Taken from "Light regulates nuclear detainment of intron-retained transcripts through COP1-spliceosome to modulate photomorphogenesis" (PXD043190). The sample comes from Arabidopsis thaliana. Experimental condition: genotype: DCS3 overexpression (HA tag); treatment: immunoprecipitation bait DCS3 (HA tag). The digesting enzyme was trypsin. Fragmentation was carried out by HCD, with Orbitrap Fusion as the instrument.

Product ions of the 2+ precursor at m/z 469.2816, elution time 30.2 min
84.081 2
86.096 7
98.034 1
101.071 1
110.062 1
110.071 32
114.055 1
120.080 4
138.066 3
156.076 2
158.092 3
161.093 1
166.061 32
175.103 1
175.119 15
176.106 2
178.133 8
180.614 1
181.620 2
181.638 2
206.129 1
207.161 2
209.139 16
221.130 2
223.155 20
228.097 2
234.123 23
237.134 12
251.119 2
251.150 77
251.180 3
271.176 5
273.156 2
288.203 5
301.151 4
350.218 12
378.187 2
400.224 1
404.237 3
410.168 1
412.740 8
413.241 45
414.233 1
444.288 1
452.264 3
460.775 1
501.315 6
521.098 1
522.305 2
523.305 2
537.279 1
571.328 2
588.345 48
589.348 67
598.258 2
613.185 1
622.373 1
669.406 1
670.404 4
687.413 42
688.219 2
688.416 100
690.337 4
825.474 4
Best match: LHVSGGVLR
Match probability: 99%
PTMs: none
Theoretical neutral mass: 936.5505 Da
Mass error: -2.0 ppm
Backbone bonds with an ion: 7 of 8
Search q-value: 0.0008
Residues the ladder does not order: G6-V7
Matched peaks: y1+ (175.12) | y2+ (288.20) | y4+ (444.29) | y5+ (501.32) | y6+ (588.35) | y7+ (687.41) | y8++ (412.74) | b2+ (251.15) | b3+ (350.22) | y1-NH3+ (158.09) | y2-NH3+ (271.18) | y7-H2O+ (669.41) | a2+ (223.16) | HV-CO internal (209.14) | HV internal (237.13) | VSGG internal (301.15) | imm(L/I) (86.10) | imm(H) (110.07)